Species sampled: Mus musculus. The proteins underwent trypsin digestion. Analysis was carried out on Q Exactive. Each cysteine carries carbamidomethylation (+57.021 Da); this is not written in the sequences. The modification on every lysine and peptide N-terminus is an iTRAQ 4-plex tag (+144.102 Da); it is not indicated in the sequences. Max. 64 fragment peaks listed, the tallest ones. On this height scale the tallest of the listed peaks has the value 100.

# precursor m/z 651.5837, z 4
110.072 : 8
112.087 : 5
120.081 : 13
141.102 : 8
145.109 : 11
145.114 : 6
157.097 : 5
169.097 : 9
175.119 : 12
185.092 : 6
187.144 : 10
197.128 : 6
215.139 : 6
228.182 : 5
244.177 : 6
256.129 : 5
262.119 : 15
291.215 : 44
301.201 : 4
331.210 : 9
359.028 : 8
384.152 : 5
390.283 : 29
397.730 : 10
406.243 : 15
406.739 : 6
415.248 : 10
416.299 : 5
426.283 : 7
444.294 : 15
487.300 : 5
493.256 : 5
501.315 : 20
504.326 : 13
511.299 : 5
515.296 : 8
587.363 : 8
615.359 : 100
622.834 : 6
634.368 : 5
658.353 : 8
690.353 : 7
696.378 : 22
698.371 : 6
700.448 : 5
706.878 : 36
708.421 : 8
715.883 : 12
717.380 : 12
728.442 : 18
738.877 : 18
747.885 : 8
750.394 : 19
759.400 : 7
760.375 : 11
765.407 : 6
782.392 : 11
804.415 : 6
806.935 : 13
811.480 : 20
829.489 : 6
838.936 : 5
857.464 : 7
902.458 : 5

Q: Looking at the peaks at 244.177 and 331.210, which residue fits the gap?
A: The residue mass of serine (S) is 87.032, which matches the gap of 87.033.

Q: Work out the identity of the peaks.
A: [(175.119, "y1"), (760.375, "y6"), (244.177, "b1"), (331.210, "b2"), (444.294, "b3"), (501.315, "b4"), (615.359, "b5"), (728.442, "b6"), (829.489, "b7"), (696.378, "y6-CH4SO"), (690.353, "y12-H3PO4++"), (738.877, "y13-H3PO4++"), (782.392, "y14-H3PO4++"), (838.936, "y15-H3PO4++"), (426.283, "b3-H2O"), (811.480, "b7-H2O"), (416.299, "a3"), (587.363, "a5"), (700.448, "a6"), (256.129, "internal SPA"), (511.299, "internal PAVSR"), (110.072, "imm H"), (112.087, "imm R-NH3"), (145.109, "intact tag")]

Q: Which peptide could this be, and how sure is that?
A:
1. VSIGNITLSPAVSRHS[+79.9663]PVQM[+15.9949]NR	strong
2. VSIGNITLSPAVS[+79.9663]RHSPVQM[+15.9949]NR	very weak

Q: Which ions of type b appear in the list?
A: b1, b2, b3, b4, b5, b6 and b7.

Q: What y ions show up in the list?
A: y1 and y6.

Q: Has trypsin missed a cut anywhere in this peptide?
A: 1; cleavage was missed after R14.

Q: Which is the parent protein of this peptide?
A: F-BAR domain only protein 2 (Fcho2, Q3UQN2), residues 379 to 400.